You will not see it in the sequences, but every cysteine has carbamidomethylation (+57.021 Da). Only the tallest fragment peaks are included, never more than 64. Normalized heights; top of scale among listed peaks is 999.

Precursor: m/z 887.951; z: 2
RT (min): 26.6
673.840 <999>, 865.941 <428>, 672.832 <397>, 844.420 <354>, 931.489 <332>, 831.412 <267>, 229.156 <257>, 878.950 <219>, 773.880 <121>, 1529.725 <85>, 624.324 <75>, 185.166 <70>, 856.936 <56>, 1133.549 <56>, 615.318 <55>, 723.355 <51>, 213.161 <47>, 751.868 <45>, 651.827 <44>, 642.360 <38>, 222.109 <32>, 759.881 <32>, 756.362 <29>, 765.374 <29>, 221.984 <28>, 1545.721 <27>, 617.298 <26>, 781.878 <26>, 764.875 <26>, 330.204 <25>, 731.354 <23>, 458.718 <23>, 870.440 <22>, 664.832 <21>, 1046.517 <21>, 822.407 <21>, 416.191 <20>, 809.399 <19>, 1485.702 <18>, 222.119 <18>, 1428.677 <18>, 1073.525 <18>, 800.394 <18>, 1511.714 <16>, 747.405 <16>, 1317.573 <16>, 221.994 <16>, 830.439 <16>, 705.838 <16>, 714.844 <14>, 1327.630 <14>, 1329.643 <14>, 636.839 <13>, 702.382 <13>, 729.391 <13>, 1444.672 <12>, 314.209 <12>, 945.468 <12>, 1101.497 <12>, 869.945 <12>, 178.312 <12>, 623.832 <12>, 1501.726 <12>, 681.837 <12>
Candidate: VITDGRSDTQRDTTPL, 0.99
PTMs: none
Calculated monoisotopic mass: 1773.8857 Da
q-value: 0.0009
Taxon: Homo sapiens
Interpreted peaks:
673.840 <999> "y12^2", 865.941 <428> "n/a", 672.832 <397> "b12^2", 844.420 <354> "b8", 931.489 <332> "y8", 831.412 <267> "n/a", 229.156 <257> "y2", 878.950 <219> "precursor-H2O^2", 773.880 <121> "b14^2", 1529.725 <85> "b14-NH3", 624.324 <75> "n/a", 185.166 <70> "a2", 856.936 <56> "n/a", 1133.549 <56> "y10", 615.318 <55> "b11^2", 723.355 <51> "b13^2", 213.161 <47> "b2", 751.868 <45> "n/a", 651.827 <44> "n/a", 642.360 <38> "b6", 222.109 <32> "n/a", 759.881 <32> "n/a", 756.362 <29> "n/a", 765.374 <29> "b14-NH3^2", 221.984 <28> "n/a", 1545.721 <27> "y14-NH3", 617.298 <26> "n/a", 781.878 <26> "y14^2", 764.875 <26> "b14-H2O^2", 330.204 <25> "y3", 731.354 <23> "y13^2", 458.718 <23> "n/a", 870.440 <22> "n/a", 664.832 <21> "y12-H2O^2", 1046.517 <21> "y9", 822.407 <21> "b15^2", 416.191 <20> "int. DGRS", 809.399 <19> "n/a", 1485.702 <18> "n/a", 222.119 <18> "n/a", 1428.677 <18> "b13-NH3", 1073.525 <18> "b10", 800.394 <18> "n/a", 1511.714 <16> "n/a", 747.405 <16> "n/a", 1317.573 <16> "n/a", 221.994 <16> "n/a", 830.439 <16> "y7", 705.838 <16> "n/a", 714.844 <14> "b13-NH3^2", 1327.630 <14> "b12-NH3", 1329.643 <14> "y12-NH3", 636.839 <13> "n/a", 702.382 <13> "y6", 729.391 <13> "b7", 1444.672 <12> "y13-NH3", 314.209 <12> "b3", 945.468 <12> "b9", 1101.497 <12> "n/a", 869.945 <12> "n/a", 178.312 <12> "n/a", 623.832 <12> "n/a", 1501.726 <12> "n/a", 681.837 <12> "n/a"

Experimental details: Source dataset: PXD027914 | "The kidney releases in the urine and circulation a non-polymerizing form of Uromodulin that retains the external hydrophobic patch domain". The sample was prepared from Homo sapiens. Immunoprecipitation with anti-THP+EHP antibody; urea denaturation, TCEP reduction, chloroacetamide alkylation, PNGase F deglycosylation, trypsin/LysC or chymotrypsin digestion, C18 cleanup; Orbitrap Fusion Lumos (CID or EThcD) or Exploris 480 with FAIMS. Recorded for this sample: method: Orbitrap Fusion Lumos, chymotrypsin digest, EThcD. Proteolytic enzyme: chymotrypsin. Fragmentation technique: HCD.